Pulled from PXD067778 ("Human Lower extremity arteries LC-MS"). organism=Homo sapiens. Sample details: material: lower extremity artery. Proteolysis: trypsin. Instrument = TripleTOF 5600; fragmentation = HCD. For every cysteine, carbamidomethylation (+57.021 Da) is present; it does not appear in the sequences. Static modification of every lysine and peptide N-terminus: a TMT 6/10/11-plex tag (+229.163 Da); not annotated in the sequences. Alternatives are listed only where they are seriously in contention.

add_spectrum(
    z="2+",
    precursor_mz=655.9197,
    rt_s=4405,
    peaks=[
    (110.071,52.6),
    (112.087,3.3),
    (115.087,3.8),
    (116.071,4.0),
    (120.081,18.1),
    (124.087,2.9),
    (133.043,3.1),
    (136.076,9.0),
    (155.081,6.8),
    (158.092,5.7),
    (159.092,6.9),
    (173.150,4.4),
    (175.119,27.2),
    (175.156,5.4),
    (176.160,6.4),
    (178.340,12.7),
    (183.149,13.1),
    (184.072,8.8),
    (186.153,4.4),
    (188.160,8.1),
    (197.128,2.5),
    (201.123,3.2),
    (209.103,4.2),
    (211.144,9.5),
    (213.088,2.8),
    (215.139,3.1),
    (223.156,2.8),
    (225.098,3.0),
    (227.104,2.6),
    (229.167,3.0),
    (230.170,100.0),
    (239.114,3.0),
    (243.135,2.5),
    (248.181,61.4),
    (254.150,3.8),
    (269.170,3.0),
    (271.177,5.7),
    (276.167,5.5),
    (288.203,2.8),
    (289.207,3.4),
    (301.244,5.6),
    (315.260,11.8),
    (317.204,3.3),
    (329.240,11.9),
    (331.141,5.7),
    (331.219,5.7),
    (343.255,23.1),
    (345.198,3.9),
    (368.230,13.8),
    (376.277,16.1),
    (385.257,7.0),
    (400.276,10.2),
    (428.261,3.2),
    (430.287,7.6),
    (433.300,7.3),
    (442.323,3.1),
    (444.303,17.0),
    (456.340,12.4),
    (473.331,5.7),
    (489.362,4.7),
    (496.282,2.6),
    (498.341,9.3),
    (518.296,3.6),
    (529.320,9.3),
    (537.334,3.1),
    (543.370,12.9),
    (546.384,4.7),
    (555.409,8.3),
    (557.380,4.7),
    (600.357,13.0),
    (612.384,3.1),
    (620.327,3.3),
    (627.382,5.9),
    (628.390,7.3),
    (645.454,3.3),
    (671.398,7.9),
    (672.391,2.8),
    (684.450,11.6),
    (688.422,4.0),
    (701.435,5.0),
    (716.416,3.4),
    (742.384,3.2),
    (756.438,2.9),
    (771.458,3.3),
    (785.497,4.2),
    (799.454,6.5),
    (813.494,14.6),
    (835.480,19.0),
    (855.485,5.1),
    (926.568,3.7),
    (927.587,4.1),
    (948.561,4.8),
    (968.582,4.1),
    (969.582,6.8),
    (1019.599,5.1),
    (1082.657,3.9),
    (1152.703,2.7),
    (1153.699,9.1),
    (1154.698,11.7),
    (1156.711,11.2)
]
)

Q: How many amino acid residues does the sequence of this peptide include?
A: Residues: 9.

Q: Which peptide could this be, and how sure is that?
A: {"LLVEELPLR": 0.99}

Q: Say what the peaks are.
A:
cleaved tag 230.17
y1 175.12
b1 343.26
b5 813.49
y3-NH3 368.23
b2 456.34
a1 315.26
b4 684.45
y4 498.34
b3 555.41
y3 385.26
y5 627.38
y1-NH3 158.09
y2-NH3 271.18
y7 855.49
a5 785.50
y8 968.58
b6 926.57
imm. R-NH3 112.09
y2 288.20

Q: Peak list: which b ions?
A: b1, b2, b3, b4, b5 and b6.

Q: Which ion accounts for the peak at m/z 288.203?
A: At m/z 288.203: y2, corresponding to the last 2 residues (LR), charge 1+.

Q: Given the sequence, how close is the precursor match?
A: The calculated m/z is 655.9159, so the error is +5.8 ppm.

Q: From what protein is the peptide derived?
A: Dystrophin (DMD, P11532), residues 2255 to 2263.